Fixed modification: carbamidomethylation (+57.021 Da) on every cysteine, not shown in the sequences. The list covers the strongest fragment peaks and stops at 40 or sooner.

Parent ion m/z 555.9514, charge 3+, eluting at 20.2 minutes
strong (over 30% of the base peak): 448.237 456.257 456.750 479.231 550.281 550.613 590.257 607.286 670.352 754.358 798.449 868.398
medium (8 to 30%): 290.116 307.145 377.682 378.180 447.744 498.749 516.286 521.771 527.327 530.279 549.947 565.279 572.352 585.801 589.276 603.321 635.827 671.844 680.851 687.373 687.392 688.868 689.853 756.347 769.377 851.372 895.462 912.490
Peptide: GRIEVDKNFQTACK
Assignment confidence: very high, 99%
Monoisotopic mass: 1664.8304 Da | Precursor mass error: +1.2 ppm | Share of listed intensity explained: 84% | Bond coverage: 8 of 13 | Order taken from the database: G1-E4, V5-D6, C13-K14
Fragment assignments: y2-NH3 290.116, y2 307.145, y6++ 377.682, y3 378.180, b8-H2O++ 447.744, b8-NH3++ 448.237, b4 456.257, b8++ 456.750, y4 479.231, y8++ 498.749, b9-NH3++ 521.771, b9++ 530.279, parent-H2O+++ 549.947, parent-NH3+++ 550.281, parent-NH3+++ 13C 550.613, b10-NH3++ 585.801, y5-H2O 589.276, y5-NH3 590.257, y5 607.286, b11-H2O++ 635.827, b6 670.352, b12-NH3++ 671.844, y6 754.358, b7 798.449, y7-NH3 851.372, y7 868.398, b8-NH3 895.462, b8 912.490

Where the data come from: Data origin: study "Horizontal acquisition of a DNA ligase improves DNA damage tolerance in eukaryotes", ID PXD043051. The sample is from Adineta vaga. Sample conditions: material: whole animal soluble protein extract. Proteins were proteolysed with trypsin. Instrument for these spectra: timsTOF Pro.